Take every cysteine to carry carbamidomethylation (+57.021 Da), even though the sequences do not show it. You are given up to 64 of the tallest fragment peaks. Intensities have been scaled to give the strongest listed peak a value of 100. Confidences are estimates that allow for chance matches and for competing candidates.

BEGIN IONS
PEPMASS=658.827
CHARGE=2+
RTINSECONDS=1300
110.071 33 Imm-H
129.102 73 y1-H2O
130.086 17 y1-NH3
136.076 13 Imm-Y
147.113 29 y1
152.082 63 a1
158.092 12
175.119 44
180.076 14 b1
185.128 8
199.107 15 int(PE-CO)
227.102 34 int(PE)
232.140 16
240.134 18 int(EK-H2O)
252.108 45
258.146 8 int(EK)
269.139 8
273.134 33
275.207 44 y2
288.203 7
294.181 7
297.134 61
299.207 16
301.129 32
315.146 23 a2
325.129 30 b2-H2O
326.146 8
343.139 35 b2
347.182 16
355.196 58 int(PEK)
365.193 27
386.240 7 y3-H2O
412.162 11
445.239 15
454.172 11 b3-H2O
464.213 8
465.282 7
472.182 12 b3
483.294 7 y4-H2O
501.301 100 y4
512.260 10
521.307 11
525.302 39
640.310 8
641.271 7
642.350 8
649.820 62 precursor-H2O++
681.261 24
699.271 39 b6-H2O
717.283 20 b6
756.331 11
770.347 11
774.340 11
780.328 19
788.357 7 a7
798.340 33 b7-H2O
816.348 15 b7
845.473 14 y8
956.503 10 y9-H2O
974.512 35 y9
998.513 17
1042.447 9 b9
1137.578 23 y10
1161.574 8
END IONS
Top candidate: [+42.0106]-HYEGSTVPEKK
Assignment confidence: firm
Modifications: acetylation on the N-terminus; Intensity explained: 62%; Species: Homo sapiens; Measured neutral mass: 1315.639 Da; Order taken from the database: G4-T6, P8-E9

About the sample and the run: The origin of the sample is Homo sapiens. Recorded for this sample: clinical group: histologically normal; time: adult; material: testis; extract: SDS-PAGE gel protein fractionation; method: gel fractionation, LTQ Orbitrap Elite; fraction: 16. Proteins were proteolysed with trypsin. Ions fragmented via HCD.